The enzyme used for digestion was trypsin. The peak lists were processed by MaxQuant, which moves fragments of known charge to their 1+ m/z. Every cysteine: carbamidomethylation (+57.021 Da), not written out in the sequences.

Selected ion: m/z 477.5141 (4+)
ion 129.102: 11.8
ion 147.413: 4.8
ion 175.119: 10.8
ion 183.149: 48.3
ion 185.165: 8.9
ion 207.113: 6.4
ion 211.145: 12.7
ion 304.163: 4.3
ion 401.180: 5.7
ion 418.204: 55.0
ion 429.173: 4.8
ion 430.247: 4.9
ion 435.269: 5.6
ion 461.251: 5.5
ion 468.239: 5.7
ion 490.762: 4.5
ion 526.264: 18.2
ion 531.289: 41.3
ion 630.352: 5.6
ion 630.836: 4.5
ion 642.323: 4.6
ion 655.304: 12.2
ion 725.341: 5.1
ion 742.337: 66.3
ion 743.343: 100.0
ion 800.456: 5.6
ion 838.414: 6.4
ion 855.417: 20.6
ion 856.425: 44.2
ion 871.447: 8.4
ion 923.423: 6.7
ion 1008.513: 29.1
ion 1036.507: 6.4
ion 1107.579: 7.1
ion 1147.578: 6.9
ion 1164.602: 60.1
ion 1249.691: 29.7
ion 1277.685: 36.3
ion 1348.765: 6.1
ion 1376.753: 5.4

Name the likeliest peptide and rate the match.
KILSNDAEHVGLVINER
Probability: 99%

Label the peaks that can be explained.
175.119  y1
304.163  y2
418.204  y3
531.289  y4
630.352  y5
800.456  y7
871.447  b8
1008.513  b9
1107.579  b10
1164.602  b11
1277.685  b12
1376.753  b13
401.180  y3-17
1147.578  b11-17
630.836  b12-17(2+)
1249.691  a12
1348.765  a13

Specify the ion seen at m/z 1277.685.
Peak m/z 1277.685 -> b12: the first 12 residues (KILSNDAEHVGL), charge 1+.

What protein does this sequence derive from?
Protein BCCIP homolog (LOC113494719, A0A7E5VKX2, Trichoplusia ni), residues 154 to 170 (not unique: other genes encoding it, 1).